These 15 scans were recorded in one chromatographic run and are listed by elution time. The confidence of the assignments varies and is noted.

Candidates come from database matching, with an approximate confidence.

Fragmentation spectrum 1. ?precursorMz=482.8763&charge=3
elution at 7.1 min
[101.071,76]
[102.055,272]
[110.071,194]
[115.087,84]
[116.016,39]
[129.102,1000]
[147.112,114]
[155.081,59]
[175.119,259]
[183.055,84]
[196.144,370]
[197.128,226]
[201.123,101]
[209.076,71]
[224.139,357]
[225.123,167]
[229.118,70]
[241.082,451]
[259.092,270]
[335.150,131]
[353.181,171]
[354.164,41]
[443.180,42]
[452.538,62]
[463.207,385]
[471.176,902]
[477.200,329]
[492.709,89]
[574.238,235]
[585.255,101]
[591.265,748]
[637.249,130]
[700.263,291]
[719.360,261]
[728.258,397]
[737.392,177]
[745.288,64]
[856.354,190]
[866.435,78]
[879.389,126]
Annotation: {"175.12": "y1", "335.15": "y2", "463.21": "y3", "591.27": "y4", "719.36": "y5", "879.39": "y6", "471.18": "b5", "728.26": "b7", "856.35": "b8", "492.71": "b9++", "574.24": "y4-NH3", "116.02": "a1", "443.18": "a5", "700.26": "a7", "477.20": "prec-NH3+++", "155.08": "GP internal", "101.07": "immonium Q"}
Proposed peptide: C[Pyro-carbamidomethyl]RGGGPC[Carbamidomethyl]KQQC[Carbamidomethyl]R
Confidence: likely
Other possibilities: -

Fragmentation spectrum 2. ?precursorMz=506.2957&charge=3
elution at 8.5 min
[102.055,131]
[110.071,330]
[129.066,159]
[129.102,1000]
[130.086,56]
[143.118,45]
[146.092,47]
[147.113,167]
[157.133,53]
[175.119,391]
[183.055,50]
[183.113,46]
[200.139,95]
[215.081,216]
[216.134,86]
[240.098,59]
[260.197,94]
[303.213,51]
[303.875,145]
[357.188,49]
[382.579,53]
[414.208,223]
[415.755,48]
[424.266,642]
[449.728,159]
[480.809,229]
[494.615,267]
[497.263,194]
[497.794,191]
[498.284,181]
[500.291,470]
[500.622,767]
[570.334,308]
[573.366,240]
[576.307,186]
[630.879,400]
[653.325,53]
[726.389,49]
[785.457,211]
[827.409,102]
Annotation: {"175.12": "y1", "424.27": "y7++", "480.81": "y8++", "573.37": "y10++", "382.58": "y10+++", "630.88": "y11++", "415.76": "y7-NH3++", "240.10": "b2-NH3", "653.33": "b6-NH3", "500.29": "prec-H2O+++", "500.62": "prec-NH3+++"}
Proposed peptide: QQN[Deamidated]GKIPPKRPPR
Confidence: likely
Other possibilities: -

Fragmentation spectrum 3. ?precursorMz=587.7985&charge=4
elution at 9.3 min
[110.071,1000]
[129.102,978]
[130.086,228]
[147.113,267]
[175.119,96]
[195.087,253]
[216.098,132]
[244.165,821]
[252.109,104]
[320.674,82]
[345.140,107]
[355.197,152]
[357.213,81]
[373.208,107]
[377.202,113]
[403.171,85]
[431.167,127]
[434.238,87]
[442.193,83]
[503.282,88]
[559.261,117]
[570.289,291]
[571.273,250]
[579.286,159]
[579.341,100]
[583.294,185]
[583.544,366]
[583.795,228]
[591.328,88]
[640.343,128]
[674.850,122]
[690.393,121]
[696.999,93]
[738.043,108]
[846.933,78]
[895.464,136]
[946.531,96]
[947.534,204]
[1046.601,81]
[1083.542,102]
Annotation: no ion series assigned
Proposed peptide: none found

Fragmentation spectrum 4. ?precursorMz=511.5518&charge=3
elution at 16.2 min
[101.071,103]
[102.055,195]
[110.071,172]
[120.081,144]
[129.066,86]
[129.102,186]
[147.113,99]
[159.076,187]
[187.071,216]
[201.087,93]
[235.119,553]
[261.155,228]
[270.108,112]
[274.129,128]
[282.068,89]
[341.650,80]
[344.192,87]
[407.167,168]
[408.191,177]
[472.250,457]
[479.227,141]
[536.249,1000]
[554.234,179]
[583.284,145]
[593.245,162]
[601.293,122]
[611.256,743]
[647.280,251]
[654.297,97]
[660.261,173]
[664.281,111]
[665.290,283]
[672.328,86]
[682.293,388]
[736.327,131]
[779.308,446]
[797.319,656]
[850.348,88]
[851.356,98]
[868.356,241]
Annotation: {"147.11": "y1", "261.16": "y2", "408.19": "y3", "479.23": "y4", "536.25": "y5", "665.29": "y6", "736.33": "y7", "851.36": "y8", "235.12": "b2", "407.17": "b4", "554.23": "b5", "611.26": "b6", "682.29": "b7", "341.65": "b7++", "797.32": "b8", "868.36": "b9", "129.10": "y1-H2O", "344.19": "y3-CH4SO", "472.25": "y5-CH4SO", "601.29": "y6-CH4SO", "672.33": "y7-CH4SO", "274.13": "b3-H2O", "593.25": "b6-H2O", "664.28": "b7-H2O", "779.31": "b8-H2O", "850.35": "b9-H2O", "654.30": "a7", "101.07": "GA-CO internal", "129.07": "GA internal", "159.08": "AD-CO internal", "187.07": "AD internal", "201.09": "AQ[Deamidated] internal", "270.11": "PGD internal", "110.07": "immonium H", "120.08": "immonium F"}
Proposed peptide: HPGDFGADAQ[Deamidated]GAM[Oxidation]NK
Confidence: confident
Other possibilities: -
Precursor error: -1.7 ppm | Stretches of unproven order: H1-P2, G3-D4

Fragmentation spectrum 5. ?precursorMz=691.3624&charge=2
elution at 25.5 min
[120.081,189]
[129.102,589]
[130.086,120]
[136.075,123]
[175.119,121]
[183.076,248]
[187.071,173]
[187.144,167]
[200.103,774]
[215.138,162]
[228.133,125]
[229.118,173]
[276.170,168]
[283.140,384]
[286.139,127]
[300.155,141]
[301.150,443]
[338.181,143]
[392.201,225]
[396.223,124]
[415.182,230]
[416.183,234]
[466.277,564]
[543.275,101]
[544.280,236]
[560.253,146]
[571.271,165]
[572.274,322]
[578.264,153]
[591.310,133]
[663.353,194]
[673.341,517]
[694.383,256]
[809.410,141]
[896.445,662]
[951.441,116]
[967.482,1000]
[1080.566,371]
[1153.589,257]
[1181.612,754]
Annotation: {"466.28": "y3", "694.38": "y5", "809.41": "y6", "896.45": "y7", "967.48": "y8", "1080.57": "y9", "1181.61": "y10", "591.31": "y10++", "200.10": "b2", "301.15": "b3", "129.10": "y1-H2O", "130.09": "y1-NH3", "183.08": "b2-NH3", "283.14": "b3-H2O", "396.22": "b4-H2O", "187.14": "TL-CO internal", "215.14": "TL internal", "229.12": "DL internal", "136.08": "immonium Y"}
Proposed peptide: AQTLASDLDYRK as its M+1 isotope
Confidence: confident
Other possibilities: -
Stretches of unproven order: A1-Q2, L8-D9, Y10-K12

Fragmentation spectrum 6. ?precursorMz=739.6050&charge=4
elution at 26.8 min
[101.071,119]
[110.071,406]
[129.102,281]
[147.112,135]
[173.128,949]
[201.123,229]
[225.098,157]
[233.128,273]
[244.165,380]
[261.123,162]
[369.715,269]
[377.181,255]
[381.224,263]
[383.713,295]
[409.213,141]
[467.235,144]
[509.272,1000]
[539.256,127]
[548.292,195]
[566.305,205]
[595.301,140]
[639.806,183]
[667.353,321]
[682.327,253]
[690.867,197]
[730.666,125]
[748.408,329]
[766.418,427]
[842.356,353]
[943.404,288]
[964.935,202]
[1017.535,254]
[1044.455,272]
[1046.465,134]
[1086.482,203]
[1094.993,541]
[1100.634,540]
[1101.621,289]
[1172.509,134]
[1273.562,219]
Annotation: {"147.11": "y1", "244.17": "y2", "381.22": "y3", "682.33": "y5", "842.36": "y6", "943.40": "y7", "1044.46": "y8", "1172.51": "y9", "1273.56": "y10", "964.94": "y15++", "1046.47": "y16++", "1094.99": "y17++", "201.12": "b2", "539.26": "b5", "667.35": "b6", "766.42": "b7", "383.71": "b7++", "595.30": "b10++", "129.10": "y1-H2O", "1086.48": "y17-NH3++", "261.12": "b5-H2O++", "748.41": "b7-H2O", "173.13": "a2", "225.10": "SH internal", "467.24": "SHNK internal", "101.07": "immonium Q", "110.07": "immonium H"}
Proposed peptide: SISHNKVPYYINHQTQTTC[Carbamidomethyl]WDHPK as its M+1 isotope
Confidence: confident
Other possibilities: -
Stretches of unproven order: S1-I2, S3-N5, I11-Q14, W20-D21

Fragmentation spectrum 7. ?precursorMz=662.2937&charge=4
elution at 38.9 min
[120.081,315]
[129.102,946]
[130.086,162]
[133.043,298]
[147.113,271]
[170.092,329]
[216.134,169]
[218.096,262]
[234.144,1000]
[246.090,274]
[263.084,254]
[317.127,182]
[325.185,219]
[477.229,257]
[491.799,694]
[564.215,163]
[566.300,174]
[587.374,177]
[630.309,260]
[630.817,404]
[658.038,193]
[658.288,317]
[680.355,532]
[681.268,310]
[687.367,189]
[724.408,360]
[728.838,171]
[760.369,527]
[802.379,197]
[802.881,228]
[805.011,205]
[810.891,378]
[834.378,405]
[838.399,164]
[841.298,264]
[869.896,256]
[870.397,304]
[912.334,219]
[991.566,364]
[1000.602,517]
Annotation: {"147.11": "y1", "234.14": "y2", "477.23": "y5", "687.37": "y7", "566.30": "y10++", "630.82": "y11++", "680.36": "y12++", "760.37": "y13++", "810.89": "y14++", "681.27": "b5", "841.30": "b6", "912.33": "b7", "564.22": "b9++", "805.01": "b20+++", "129.10": "y1-H2O", "130.09": "y1-NH3", "216.13": "y2-H2O", "802.38": "y14-NH3++", "263.08": "a2", "658.04": "prec-NH3++++", "120.08": "immonium F", "133.04": "immonium C(cam)", "658.29": "prec-NH3++++ iso1", "802.88": "y14-NH3++ iso1"}
Proposed peptide: C[Pyro-carbamidomethyl]FDKFC[Carbamidomethyl]ANTC[Carbamidomethyl]VEC[Carbamidomethyl]RKPIGADSK
Confidence: likely
Other possibilities: -

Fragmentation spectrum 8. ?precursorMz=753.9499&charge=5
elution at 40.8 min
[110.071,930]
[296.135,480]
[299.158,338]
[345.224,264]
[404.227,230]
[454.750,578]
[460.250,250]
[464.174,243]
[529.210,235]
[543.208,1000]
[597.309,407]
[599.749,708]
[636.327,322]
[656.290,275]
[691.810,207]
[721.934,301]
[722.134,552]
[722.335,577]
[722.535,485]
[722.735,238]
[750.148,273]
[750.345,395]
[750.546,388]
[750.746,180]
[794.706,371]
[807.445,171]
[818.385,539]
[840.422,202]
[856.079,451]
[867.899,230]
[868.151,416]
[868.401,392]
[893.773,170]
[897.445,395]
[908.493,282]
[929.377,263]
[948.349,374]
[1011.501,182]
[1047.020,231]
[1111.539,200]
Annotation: {"345.22": "y3", "460.25": "y4", "597.31": "y5", "299.16": "y5++", "807.45": "y7", "404.23": "y7++", "908.49": "y8", "454.75": "y8++", "840.42": "y15++", "897.45": "y16++", "636.33": "y17+++", "1011.50": "y18++", "1047.02": "y19++", "1111.54": "y20++", "794.71": "y21+++", "818.39": "y22+++", "856.08": "y23+++", "893.77": "y24+++", "721.93": "y31^5", "296.14": "b3", "948.35": "b8", "543.21": "b9++", "599.75": "b10++", "656.29": "b11++", "691.81": "b12++", "929.38": "b16++", "750.15": "prec-NH3^5", "110.07": "immonium H", "722.13": "y31^5 iso1", "722.34": "y31^5 iso2", "722.54": "y31^5 iso3", "750.35": "prec-NH3^5 iso1", "750.55": "prec-NH3^5 iso2", "750.75": "prec-NH3^5 iso3"}
Proposed peptide: TGHYEC[Carbamidomethyl]AEHLIAC[Carbamidomethyl]EADLNAKDREGDTPLHDAVR as its M+2 isotope
Confidence: confident
Other possibilities: -
Stretches of unproven order: T1-G2, Y4-E8, A19-D25, P27-L28, A31-R33

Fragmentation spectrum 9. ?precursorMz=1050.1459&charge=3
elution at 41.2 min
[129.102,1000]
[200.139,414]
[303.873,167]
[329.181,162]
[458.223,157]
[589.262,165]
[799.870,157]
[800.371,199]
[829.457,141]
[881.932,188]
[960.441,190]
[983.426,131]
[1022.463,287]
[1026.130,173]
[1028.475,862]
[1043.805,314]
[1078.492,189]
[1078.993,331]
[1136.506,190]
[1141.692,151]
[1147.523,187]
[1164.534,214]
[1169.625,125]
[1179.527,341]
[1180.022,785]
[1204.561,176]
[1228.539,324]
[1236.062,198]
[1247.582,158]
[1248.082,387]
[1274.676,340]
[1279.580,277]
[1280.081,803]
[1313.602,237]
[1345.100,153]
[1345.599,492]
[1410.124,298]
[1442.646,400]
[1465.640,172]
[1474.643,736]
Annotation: {"1228.54": "y9", "1442.65": "y11", "799.87": "y12++", "1078.49": "y17++", "1179.53": "y19++", "1236.06": "y20++", "1279.58": "y21++", "1345.10": "y22++", "200.14": "b2", "329.18": "b3", "458.22": "b4", "589.26": "b5", "1028.48": "b18++", "1164.53": "y9-CH4SO", "1147.52": "y19-CH4SO++", "1247.58": "y21-CH4SO++", "1465.64": "y24-NH3++", "1043.81": "prec-NH3+++", "800.37": "y12++ iso1", "1078.99": "y17++ iso1", "1180.02": "y19++ iso1", "1248.08": "y21-CH4SO++ iso1", "1280.08": "y21++ iso1", "1345.60": "y22++ iso1"}
Proposed peptide: AKEEMSLSDLNSQDRVDHEEWEM[Oxidation]VPR as its M+2 isotope
Confidence: likely
Other possibilities: AKEEMSLSDLNSQDRVDHEEW[Oxidation]EMVPR as its M+2 isotope (unlikely)
Localization is not certain.

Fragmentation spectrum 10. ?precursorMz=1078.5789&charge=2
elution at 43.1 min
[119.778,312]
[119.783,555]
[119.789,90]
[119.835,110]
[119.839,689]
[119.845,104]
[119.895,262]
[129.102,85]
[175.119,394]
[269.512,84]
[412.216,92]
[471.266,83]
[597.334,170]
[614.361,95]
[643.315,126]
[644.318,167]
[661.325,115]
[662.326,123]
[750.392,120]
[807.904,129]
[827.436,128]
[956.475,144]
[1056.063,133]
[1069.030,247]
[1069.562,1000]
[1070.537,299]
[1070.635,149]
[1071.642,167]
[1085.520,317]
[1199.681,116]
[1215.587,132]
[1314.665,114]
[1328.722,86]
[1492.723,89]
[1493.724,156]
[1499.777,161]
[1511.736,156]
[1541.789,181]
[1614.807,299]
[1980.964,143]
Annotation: {"175.12": "y1", "614.36": "y5", "1070.64": "y9", "1199.68": "y10", "1328.72": "y11", "471.27": "b4", "827.44": "b7", "956.48": "b8", "1085.52": "b9", "1541.79": "b13", "597.33": "y5-NH3", "1069.56": "prec-NH3++", "1071.64": "y9 iso1"}
Proposed peptide: RKGEVQEEEPFVLPLTQR as its M+1 isotope
Confidence: probable
Other possibilities: -
Stretches of unproven order: R1-E4, V5-E7, P10-L13, P14-Q17

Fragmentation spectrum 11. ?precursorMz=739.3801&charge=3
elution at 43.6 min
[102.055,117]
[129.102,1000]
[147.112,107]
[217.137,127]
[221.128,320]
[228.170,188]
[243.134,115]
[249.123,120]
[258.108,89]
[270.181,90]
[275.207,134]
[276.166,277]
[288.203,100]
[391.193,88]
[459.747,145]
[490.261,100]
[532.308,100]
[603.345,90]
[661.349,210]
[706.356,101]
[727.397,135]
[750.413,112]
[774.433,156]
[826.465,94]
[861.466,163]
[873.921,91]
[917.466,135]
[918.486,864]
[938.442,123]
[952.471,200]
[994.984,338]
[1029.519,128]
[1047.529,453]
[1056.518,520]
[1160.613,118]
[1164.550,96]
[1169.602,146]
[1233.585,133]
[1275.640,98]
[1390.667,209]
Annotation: {"147.11": "y1", "275.21": "y2", "532.31": "y4", "661.35": "y5", "774.43": "y6", "861.47": "y7", "918.49": "y8", "459.75": "y8++", "1047.53": "y9", "1160.61": "y10", "1275.64": "y11", "1390.67": "y12", "873.92": "y15++", "938.44": "y16++", "994.98": "y17++", "706.36": "y18+++", "228.17": "b2", "727.40": "b6", "826.47": "b7", "1056.52": "b9", "1169.60": "b10", "129.10": "y1-H2O", "1029.52": "y9-H2O", "243.13": "LE internal", "258.11": "Q[Deamidated]Q internal", "102.06": "immonium E"}
Proposed peptide: VKLEQ[Deamidated]QVDDLEGSLEQEKK
Confidence: possible
Other possibilities: VKLEQQ[Deamidated]VDDLEGSLEQEKK (possible)
Localization is not certain.

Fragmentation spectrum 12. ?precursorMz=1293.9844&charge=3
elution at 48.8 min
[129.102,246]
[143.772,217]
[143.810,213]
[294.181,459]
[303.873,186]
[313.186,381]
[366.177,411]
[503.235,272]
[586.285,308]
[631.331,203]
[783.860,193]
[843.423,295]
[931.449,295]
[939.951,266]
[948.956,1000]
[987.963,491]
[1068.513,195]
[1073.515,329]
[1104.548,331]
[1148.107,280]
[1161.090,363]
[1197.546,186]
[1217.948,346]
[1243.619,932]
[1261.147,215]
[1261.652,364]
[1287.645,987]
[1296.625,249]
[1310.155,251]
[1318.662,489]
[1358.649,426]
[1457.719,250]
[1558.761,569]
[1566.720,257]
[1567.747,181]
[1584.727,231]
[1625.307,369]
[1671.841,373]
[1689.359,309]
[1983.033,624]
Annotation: {"294.18": "y2", "586.29": "y4", "843.42": "y7", "1073.52": "y9", "1243.62": "y11", "1358.65": "y12", "1457.72": "y13", "1558.76": "y14", "1671.84": "y15", "1983.03": "y18", "1148.11": "y21++", "366.18": "b3", "503.24": "b4", "631.33": "b5", "931.45": "b7", "1068.51": "b8", "1197.55": "b9", "1296.63": "b10", "1584.73": "b13", "948.96": "b16++", "1104.55": "b19++", "1161.09": "b20++", "1261.15": "b22++", "1318.66": "b23++", "129.10": "y1-H2O", "1566.72": "b13-H2O", "783.86": "b13-H2O++", "939.95": "b16-H2O++", "1310.16": "b23-NH3++", "1287.65": "prec-H2O+++", "313.19": "PSK internal", "1261.65": "b22++ iso1"}
Proposed peptide: EVHHKNWHEVNSSPSKPTILTVDGLTEGSLYEFK as its M+1 isotope
Confidence: confident
Other possibilities: -
Stretches of unproven order: E1-H3, N6-W7, N11-S13, P14-K16, P17-I19, G24-L25, T26-E27, G28-L30, Y31-E32, F33-K34

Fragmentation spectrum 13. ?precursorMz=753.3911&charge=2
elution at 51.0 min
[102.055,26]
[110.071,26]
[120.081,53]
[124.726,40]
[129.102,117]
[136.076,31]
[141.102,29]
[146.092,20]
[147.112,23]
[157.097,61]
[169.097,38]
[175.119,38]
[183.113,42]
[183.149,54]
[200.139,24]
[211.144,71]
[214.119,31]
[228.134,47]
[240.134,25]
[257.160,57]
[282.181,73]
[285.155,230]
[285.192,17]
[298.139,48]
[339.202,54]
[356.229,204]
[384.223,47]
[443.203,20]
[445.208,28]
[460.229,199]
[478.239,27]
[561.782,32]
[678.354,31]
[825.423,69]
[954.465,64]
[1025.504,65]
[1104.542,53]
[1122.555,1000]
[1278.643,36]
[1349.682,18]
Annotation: {"175.12": "y1", "478.24": "y3", "678.35": "y5", "825.42": "y6", "954.47": "y7", "1025.50": "y8", "1122.56": "y9", "561.78": "y9++", "1278.64": "y11", "1349.68": "y12", "157.10": "b2", "228.13": "b3", "285.16": "b4", "384.22": "b5", "460.23": "y3-H2O", "1104.54": "y9-H2O", "129.10": "a2", "200.14": "a3", "257.16": "a4", "356.23": "a5", "141.10": "PA-CO internal", "169.10": "PA internal", "298.14": "PAE internal", "445.21": "PAEF internal", "102.06": "immonium E", "120.08": "immonium F"}
Proposed peptide: GVAGVPAEFSIW[Oxidation]TR
Confidence: likely
Other possibilities: -

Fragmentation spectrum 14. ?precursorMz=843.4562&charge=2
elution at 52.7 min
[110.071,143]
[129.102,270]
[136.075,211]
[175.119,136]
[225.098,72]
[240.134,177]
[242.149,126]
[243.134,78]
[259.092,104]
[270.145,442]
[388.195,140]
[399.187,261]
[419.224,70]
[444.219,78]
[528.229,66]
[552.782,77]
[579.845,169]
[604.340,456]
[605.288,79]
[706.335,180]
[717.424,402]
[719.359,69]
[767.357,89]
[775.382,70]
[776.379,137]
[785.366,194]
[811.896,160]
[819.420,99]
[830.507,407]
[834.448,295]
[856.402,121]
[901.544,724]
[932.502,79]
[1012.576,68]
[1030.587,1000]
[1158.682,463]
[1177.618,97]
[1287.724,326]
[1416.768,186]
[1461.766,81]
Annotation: {"175.12": "y1", "604.34": "y5", "717.42": "y6", "830.51": "y7", "901.54": "y8", "1030.59": "y9", "1158.68": "y10", "579.85": "y10++", "1287.72": "y11", "1416.77": "y12", "270.15": "b2", "399.19": "b3", "528.23": "b4", "785.37": "b6", "856.40": "b7", "1012.58": "y9-H2O", "767.36": "b6-H2O", "242.15": "a2", "834.45": "prec-H2O++", "243.13": "LE internal", "259.09": "EE internal"}
Proposed peptide: [Formyl]-QLEEKEALISQLTR
Confidence: probable
Other possibilities: -
Precursor error: -1.0 ppm | Stretches of unproven order: Q1-L2, S10-T13

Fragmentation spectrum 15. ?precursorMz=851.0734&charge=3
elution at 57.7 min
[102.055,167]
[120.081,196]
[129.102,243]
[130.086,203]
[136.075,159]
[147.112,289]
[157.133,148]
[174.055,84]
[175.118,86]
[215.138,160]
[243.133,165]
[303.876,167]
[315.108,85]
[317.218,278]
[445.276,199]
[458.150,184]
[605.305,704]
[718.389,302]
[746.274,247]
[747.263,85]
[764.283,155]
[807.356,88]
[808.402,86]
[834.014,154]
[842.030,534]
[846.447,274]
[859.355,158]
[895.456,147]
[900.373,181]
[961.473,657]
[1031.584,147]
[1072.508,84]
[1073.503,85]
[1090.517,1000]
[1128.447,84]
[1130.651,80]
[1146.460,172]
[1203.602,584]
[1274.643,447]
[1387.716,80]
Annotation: {"147.11": "y1", "317.22": "y3", "445.28": "y4", "605.31": "y5", "718.39": "y6", "846.45": "y7", "961.47": "y8", "1090.52": "y9", "1203.60": "y10", "1274.64": "y11", "1387.72": "y12", "764.28": "b6", "129.10": "y1-H2O", "130.09": "y1-NH3", "1072.51": "y9-H2O", "315.11": "b2-H2O", "746.27": "b6-H2O", "747.26": "b6-NH3", "859.36": "b7-H2O", "1146.46": "b10-H2O", "215.14": "TL internal", "243.13": "EI internal", "102.06": "immonium E", "1073.50": "y9-H2O iso1"}
Proposed peptide: W[Dioxidation]NTDNTLGTEIAIEDQIC[Carbamidomethyl]QGLK
Confidence: probable
Other possibilities: -
Precursor error: +3.0 ppm | Stretches of unproven order: W1-T6, L7-E10, G20-L21

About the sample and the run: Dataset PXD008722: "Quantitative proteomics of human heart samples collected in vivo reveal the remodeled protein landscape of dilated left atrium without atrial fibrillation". This sample is of Homo sapiens origin. The sample: material: right atrium biopsy; clinical group: mitral valve regurgitation; fraction: 1. Enzyme used for proteolysis: trypsin. Setup: Q Exactive, HCD.